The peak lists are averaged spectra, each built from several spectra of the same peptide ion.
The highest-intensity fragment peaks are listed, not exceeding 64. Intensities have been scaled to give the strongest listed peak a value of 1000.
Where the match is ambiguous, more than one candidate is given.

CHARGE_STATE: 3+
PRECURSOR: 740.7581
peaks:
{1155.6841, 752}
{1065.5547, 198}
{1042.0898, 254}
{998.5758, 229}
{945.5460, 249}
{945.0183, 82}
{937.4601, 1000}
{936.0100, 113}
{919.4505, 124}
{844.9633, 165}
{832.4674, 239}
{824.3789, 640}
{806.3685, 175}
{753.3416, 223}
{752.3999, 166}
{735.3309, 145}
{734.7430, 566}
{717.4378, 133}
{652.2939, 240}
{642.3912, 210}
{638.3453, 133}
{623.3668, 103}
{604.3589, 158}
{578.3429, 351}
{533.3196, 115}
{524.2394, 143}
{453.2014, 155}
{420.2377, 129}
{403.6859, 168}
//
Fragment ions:
| m/z | ion |
|---|---|
| 937.4601 | b9 |
| 1155.6841 | y11 |
| 824.3789 | b8 |
| 734.7430 | p-H2O^3 |
| 578.3429 | y11^2 |
| 1042.0898 | y20^2 |
| 945.5460 | y9 |
| 652.2939 | b6 |
| 832.4674 | y8 |
| 998.5758 | y19^2 |
| 753.3416 | b7 |
| 642.3912 | y12^2 |
| 1065.5547 | b10 |
| 806.3685 | b8-H2O |
| 403.6859 | b8-H2O^2 |
| 752.3999 | b14^2 |
| 604.3589 | y6 |
| 453.2014 | b4 |
| 735.3309 | b7-H2O |
| 524.2394 | b5 |
| 638.3453 | b12^2 |
| 717.4378 | y7 |
| 420.2377 | y4 |
| 919.4505 | b9-H2O |
| 533.3196 | y5 |
| 936.0100 | b18-NH3^2 |
| 623.3668 | int PLIDLA |
Match: HSLDAQTALKPLIDLALSVSK [99%]
Elemental formula: C99H170N26O31

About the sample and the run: Organism: Zea mays. The fragmentation method was CID.